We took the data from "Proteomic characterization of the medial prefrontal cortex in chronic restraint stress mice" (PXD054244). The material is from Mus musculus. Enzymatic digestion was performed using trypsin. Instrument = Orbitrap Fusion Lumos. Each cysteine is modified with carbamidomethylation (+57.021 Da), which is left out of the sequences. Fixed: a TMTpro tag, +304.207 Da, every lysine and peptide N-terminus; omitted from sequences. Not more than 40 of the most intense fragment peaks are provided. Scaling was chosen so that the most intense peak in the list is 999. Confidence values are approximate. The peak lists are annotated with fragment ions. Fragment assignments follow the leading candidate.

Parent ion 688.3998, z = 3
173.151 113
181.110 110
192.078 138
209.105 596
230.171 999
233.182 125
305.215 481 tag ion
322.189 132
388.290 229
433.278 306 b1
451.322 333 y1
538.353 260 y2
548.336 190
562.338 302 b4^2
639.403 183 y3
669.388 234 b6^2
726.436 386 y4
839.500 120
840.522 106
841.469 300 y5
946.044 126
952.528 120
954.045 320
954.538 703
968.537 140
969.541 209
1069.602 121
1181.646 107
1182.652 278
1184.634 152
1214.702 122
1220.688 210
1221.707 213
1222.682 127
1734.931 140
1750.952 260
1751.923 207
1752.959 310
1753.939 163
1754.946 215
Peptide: QKEEVDSTSK
Conf.: 0.99
Modifications: only the fixed ones
Cleavages seen: 7 of 9
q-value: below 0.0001
Protein: PHD finger protein 3 (Phf3, B2RQG2)
Location: 1073-1082
Taxon: Mus musculus